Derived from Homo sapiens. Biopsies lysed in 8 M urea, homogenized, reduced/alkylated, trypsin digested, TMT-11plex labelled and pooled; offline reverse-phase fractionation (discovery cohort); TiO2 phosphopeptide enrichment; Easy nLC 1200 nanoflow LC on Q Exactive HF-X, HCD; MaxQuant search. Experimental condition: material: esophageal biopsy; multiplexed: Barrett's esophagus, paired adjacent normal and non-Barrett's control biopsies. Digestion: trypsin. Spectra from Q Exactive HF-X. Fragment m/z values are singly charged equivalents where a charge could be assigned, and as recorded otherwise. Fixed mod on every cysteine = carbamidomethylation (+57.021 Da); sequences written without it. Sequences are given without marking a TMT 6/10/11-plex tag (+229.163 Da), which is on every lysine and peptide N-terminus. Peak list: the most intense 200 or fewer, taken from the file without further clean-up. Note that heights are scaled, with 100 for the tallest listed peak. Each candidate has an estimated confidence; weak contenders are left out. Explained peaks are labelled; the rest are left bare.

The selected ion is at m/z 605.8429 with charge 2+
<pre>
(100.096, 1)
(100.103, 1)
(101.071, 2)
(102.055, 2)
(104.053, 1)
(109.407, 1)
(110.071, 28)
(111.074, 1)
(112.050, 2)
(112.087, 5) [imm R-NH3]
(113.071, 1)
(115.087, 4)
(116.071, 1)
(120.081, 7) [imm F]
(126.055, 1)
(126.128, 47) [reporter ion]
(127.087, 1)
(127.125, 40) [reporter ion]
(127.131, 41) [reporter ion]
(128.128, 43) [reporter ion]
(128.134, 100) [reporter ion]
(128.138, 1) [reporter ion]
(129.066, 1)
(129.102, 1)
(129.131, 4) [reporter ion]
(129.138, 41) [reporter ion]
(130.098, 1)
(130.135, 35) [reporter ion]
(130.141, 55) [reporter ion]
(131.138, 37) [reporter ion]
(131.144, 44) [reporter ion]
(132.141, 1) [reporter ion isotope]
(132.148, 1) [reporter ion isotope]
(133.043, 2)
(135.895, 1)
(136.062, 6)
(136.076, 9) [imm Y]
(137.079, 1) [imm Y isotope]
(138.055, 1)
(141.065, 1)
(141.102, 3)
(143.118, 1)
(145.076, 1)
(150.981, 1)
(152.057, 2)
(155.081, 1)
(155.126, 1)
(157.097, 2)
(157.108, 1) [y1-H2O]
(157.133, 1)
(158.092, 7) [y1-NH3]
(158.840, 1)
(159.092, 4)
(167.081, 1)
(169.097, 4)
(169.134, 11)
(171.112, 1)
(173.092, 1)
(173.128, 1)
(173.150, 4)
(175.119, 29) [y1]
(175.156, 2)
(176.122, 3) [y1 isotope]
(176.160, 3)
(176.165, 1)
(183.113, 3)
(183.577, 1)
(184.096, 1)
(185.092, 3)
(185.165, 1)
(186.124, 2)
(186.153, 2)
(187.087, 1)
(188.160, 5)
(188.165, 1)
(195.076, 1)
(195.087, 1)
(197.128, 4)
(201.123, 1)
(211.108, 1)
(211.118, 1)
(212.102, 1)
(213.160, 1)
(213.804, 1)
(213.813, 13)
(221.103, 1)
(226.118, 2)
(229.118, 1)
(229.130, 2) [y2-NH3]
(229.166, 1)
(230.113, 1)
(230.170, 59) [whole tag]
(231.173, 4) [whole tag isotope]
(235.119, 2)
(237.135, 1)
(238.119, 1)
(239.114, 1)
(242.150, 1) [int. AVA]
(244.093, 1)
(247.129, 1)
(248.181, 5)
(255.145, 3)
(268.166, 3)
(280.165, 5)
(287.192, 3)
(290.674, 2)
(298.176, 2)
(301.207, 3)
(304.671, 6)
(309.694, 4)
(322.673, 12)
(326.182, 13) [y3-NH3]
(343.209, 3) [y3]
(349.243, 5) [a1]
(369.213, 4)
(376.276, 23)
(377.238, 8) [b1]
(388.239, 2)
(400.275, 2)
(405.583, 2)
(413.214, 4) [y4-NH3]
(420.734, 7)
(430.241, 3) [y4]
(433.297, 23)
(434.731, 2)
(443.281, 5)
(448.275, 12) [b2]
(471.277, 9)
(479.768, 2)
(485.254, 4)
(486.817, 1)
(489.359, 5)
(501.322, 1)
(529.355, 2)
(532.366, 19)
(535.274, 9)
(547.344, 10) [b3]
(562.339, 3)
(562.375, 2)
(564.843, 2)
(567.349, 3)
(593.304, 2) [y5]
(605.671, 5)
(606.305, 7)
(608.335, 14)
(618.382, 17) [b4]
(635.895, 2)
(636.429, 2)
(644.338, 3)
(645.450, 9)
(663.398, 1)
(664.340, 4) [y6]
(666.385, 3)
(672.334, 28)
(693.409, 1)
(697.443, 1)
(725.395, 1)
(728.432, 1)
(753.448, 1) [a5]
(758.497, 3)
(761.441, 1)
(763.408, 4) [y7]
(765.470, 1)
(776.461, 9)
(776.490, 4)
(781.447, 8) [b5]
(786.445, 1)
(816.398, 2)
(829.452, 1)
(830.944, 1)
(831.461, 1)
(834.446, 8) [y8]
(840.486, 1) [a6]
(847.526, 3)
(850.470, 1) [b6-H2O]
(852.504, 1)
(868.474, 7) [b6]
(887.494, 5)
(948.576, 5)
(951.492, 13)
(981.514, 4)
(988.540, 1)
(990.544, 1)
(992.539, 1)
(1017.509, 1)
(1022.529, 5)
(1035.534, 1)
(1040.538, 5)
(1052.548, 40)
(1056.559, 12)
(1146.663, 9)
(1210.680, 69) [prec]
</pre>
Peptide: FAVAYSPAR (confidence 99%)
PTMs: only the fixed ones
Molecular formula: C54[13C]4H88N13[15N]O14
Precursor error: +0.3 ppm
Explained intensity: 59%
Backbone bonds with an ion: 7 of 8
Protein match: Phospholipase D2 (PLD2, O14939)
Position in protein: 129-137
Neutral mass: 1209.671 Da
Residues the ladder does not order: P7-A8